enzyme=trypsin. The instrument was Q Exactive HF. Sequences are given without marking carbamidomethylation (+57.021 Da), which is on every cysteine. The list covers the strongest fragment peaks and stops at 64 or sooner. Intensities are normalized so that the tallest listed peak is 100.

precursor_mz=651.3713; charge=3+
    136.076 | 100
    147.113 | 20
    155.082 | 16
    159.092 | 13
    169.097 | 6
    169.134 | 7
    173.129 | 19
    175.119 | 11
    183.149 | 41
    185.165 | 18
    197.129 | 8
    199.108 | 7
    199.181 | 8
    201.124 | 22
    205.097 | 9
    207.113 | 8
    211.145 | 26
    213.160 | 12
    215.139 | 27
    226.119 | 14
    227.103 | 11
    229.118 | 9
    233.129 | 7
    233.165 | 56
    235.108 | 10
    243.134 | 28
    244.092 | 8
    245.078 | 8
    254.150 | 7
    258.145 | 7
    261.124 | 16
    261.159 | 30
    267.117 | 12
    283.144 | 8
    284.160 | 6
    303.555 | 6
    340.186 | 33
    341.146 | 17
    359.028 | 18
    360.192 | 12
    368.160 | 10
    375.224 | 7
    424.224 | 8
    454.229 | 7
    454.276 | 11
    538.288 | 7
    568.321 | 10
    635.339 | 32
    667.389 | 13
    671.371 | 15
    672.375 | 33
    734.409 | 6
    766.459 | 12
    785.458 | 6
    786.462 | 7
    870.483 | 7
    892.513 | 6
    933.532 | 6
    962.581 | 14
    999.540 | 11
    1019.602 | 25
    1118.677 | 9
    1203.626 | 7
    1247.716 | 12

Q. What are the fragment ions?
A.
| m/z | ion |
|---|---|
| 147.113 | y1+ |
| 454.276 | y4+ |
| 568.321 | y5+ |
| 667.389 | y6+ |
| 766.459 | y7+ |
| 962.581 | y9+ |
| 1019.602 | y10+ |
| 1118.677 | y11+ |
| 1247.716 | y12+ |
| 261.159 | b2+ |
| 424.224 | b3+ |
| 233.165 | a2+ |
| 254.150 | internal VGP |
| 340.186 | internal PIE |
| 136.076 | Y immonium |

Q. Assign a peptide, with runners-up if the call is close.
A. FIYAPIEVGPVVVNHGLK - confident, 99%

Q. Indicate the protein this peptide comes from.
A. PTS alpha-glucoside transporter subunit IIBC (AS572_10370, A0AAP8CP30), residues 232 to 249; the same sequence is also encoded elsewhere (other genes: 10).

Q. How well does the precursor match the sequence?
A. The calculated value is m/z 651.3716, and the resulting error is -0.5 ppm.

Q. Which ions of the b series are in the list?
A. b2 and b3.

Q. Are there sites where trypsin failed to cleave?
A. Missed cleavages: none.